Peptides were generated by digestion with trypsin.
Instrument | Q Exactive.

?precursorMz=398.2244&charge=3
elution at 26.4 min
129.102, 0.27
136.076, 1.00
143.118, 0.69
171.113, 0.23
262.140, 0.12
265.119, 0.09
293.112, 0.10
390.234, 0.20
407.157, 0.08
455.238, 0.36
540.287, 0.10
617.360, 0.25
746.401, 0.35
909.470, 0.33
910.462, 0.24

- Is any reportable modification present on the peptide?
  No modifications to list.

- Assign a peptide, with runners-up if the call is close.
  1. IGLYENLKDK: 0.99

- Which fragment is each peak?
  imm(Y) = 136.076 | a2 = 143.118 | y7++ = 455.238 | y6 = 746.401 | y7 = 909.470 | y1-H2O = 129.102 | y5 = 617.360 | b2 = 171.113 | y3 = 390.234 | y2 = 262.140 | int(YE) = 293.112 | y9++ = 540.287 | int(YE-CO) = 265.119 | int(YEN) = 407.157

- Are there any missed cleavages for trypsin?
  1 found, after K8.

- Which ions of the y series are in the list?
  y2, y3, y5, y6, y7 and y9.